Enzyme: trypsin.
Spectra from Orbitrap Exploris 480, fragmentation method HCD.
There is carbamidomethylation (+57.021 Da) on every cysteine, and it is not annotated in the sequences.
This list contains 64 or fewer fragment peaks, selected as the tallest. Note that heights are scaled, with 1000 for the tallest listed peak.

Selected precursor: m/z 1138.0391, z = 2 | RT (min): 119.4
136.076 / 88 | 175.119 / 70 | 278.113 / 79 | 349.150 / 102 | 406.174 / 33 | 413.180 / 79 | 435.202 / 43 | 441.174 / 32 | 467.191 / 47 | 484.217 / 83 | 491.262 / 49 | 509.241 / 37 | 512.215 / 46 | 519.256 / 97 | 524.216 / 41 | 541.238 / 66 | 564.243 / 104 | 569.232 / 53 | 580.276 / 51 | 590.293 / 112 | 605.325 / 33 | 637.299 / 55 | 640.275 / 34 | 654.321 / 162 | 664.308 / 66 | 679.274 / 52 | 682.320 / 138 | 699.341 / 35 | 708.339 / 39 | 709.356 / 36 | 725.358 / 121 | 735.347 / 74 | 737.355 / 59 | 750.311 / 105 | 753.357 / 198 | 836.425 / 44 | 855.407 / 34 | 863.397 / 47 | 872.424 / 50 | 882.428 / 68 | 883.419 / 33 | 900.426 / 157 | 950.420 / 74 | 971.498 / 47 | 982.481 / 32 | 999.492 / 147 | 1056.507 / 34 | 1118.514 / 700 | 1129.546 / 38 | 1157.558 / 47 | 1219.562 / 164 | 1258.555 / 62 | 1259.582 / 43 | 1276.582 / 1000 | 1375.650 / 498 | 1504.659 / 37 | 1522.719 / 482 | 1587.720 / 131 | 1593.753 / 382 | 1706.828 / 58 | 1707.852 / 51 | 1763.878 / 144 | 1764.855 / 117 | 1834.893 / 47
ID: YGGYAGLAFVGTPASIADEMER
Match probability: 99%
Alternatives: none close
Theoretical neutral mass: 2274.0627 Da; Precursor error: +0.4 ppm; Intensity explained: 82%; Backbone bonds with an ion: 17 of 21
Annotation: 136.076 -> Imm-Y, 175.119 -> y1, 278.113 -> b3, 349.150 -> int. GGYA, 413.180 -> a4, 435.202 -> y3, 441.174 -> b4, 484.217 -> a5, 512.215 -> b5, 541.238 -> a6, 564.243 -> y4, 569.232 -> b6, 654.321 -> a7, 664.308 -> b7-H2O, 679.274 -> y5, 682.320 -> b7, 725.358 -> a8, 735.347 -> b8-H2O, 750.311 -> y6, 753.357 -> b8, 863.397 -> y7, 872.424 -> a9, 882.428 -> y17^2, 900.426 -> b9, 950.420 -> y8, 971.498 -> a10, 999.492 -> b10, 1056.507 -> b11, 1118.514 -> y10, 1157.558 -> b12, 1219.562 -> y11, 1258.555 -> y12-H2O, 1276.582 -> y12, 1375.650 -> y13, 1522.719 -> y14, 1593.753 -> y15, 1706.828 -> y16, 1763.878 -> y17, 1834.893 -> y18